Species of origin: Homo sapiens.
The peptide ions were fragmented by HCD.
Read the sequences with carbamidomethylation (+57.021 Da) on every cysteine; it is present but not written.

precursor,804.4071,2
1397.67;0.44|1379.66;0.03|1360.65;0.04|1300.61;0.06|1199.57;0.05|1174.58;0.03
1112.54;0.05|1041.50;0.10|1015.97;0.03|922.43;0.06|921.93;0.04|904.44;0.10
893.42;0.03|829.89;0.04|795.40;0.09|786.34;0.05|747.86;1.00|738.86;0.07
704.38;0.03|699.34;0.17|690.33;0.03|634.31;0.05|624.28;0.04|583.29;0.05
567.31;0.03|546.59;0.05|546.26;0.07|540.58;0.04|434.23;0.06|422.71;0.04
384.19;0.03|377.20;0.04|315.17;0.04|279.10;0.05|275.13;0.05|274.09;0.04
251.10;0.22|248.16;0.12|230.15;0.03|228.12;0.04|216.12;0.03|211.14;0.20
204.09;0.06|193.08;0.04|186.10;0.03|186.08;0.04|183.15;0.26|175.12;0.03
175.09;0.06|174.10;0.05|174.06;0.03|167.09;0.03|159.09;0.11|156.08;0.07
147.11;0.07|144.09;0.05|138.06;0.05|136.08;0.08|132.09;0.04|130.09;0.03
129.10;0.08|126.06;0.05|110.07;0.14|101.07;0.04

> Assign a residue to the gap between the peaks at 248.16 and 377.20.
Subtraction gives 129.04, which matches the residue mass of glutamate (E) (129.04).

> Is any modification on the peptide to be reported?
No, there is none to report.

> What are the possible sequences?
LPPTSAHGNVAEGETK
Match confidence: secure

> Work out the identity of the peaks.
147.11 (y1) | 248.16 (y2) | 377.20 (y3) | 434.23 (y4) | 634.31 (y6) | 904.44 (y9) | 1041.50 (y10) | 1112.54 (y11) | 1199.57 (y12) | 1300.61 (y13) | 1397.67 (y14) | 699.34 (y14++) | 747.86 (y15++) | 211.14 (b2) | 567.31 (b6) | 704.38 (b7) | 1174.58 (b12) | 1360.65 (b14) | 129.10 (y1-H2O) | 130.09 (y1-NH3) | 230.15 (y2-H2O) | 1379.66 (y14-H2O) | 690.33 (y14-H2O++) | 738.86 (y15-H2O++) | 183.15 (a2) | 795.40 (parent-H2O++) | 110.07 (imm. H)

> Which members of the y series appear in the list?
y1, y2, y3, y4, y6, y9, y10, y11, y12, y13, y14 and y15.

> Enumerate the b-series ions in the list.
b2, b6, b7, b12 and b14.

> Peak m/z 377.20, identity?
m/z 377.20, ion y3, the last 3 residues (ETK), charge 1+.